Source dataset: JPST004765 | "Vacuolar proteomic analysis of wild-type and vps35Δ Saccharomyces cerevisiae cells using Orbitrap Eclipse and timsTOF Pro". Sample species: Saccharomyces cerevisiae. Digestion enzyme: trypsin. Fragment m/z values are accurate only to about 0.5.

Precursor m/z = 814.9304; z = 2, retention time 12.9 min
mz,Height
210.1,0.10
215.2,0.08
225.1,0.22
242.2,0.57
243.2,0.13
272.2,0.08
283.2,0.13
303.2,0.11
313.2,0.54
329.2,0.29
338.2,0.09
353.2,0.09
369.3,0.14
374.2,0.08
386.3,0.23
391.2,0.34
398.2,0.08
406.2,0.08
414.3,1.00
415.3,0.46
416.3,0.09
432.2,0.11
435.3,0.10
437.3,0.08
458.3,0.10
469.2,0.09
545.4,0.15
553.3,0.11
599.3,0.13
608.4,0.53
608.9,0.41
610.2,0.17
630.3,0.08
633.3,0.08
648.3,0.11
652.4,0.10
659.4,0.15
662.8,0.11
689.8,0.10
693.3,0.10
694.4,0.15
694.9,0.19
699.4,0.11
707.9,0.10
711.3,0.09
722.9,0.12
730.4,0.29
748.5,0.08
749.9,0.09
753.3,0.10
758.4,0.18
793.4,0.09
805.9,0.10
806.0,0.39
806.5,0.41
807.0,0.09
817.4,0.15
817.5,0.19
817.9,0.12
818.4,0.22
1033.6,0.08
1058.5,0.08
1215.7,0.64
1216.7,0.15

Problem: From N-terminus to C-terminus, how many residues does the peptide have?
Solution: The peptide has 15 residues.

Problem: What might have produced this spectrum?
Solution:
1. LQATPSTISADQIQR (prob. 99%)

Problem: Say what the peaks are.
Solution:
  303.2 y2
  416.3 y3
  659.4 y5
  730.4 y6
  817.5 y7
  1215.7 y11
  608.4 y11(2+)
  694.4 y13(2+)
  758.4 y14(2+)
  242.2 b2
  313.2 b3
  414.3 b4
  699.4 b7
  398.2 y3-H2O
  225.1 b2-NH3
  386.3 a4
  806.0 precursor-H2O(2+)
  1216.7 y11 13C

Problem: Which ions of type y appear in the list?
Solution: y2, y3, y5, y6, y7, y11, y13 and y14.

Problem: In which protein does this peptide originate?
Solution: Vacuolar zinc transporter ZRC1 (ZRC1, P20107), residues 295 to 309.